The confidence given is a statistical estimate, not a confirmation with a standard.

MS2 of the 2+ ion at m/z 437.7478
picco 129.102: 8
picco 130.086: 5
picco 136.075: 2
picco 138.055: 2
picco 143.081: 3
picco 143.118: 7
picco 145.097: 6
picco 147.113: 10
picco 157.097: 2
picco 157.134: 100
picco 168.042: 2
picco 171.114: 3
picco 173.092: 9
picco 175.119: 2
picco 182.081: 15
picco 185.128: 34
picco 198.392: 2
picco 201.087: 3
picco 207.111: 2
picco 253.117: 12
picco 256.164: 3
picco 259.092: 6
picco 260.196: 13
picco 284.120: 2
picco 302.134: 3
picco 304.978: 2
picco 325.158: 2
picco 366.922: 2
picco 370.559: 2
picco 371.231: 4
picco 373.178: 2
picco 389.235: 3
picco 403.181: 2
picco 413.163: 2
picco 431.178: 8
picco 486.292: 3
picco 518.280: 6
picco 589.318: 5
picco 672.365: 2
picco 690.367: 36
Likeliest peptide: AITAEELK, 99%
Explained intensity: 78%
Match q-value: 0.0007
From protein: Penicillin-binding protein 3 (pbpC, P42971)
Location: 270-277
Species: Bacillus subtilis
Observed mass: 873.481 Da
Order not shown by the fragments: A1-I2
Ion assignments:
picco 129.102: 8 (y1-H2O+)
picco 130.086: 5 (y1-NH3+)
picco 136.075: 2 (unknown)
picco 138.055: 2 (unknown)
picco 143.081: 3 (unknown)
picco 143.118: 7 (unknown)
picco 145.097: 6 (internal-TA-CO)
picco 147.113: 10 (y1+)
picco 157.097: 2 (unknown)
picco 157.134: 100 (a2+)
picco 168.042: 2 (unknown)
picco 171.114: 3 (unknown)
picco 173.092: 9 (internal-TA)
picco 175.119: 2 (unknown)
picco 182.081: 15 (unknown)
picco 185.128: 34 (b2+)
picco 198.392: 2 (unknown)
picco 201.087: 3 (internal-AE)
picco 207.111: 2 (unknown)
picco 253.117: 12 (unknown)
picco 256.164: 3 (unknown)
picco 259.092: 6 (internal-EE)
picco 260.196: 13 (y2+)
picco 284.120: 2 (unknown)
picco 302.134: 3 (internal-TAE)
picco 304.978: 2 (unknown)
picco 325.158: 2 (unknown)
picco 366.922: 2 (unknown)
picco 370.559: 2 (unknown)
picco 371.231: 4 (y3-H2O+)
picco 373.178: 2 (unknown)
picco 389.235: 3 (y3+)
picco 403.181: 2 (unknown)
picco 413.163: 2 (unknown)
picco 431.178: 8 (internal-TAEE)
picco 486.292: 3 (unknown)
picco 518.280: 6 (y4+)
picco 589.318: 5 (y5+)
picco 672.365: 2 (unknown)
picco 690.367: 36 (y6+)

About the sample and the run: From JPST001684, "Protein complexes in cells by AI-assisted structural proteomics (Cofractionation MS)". The material is from Bacillus subtilis subsp. subtilis str. 168. Sample details: strain: 168. Protein digestion was performed with trypsin. Mass spectrometer used: Q Exactive.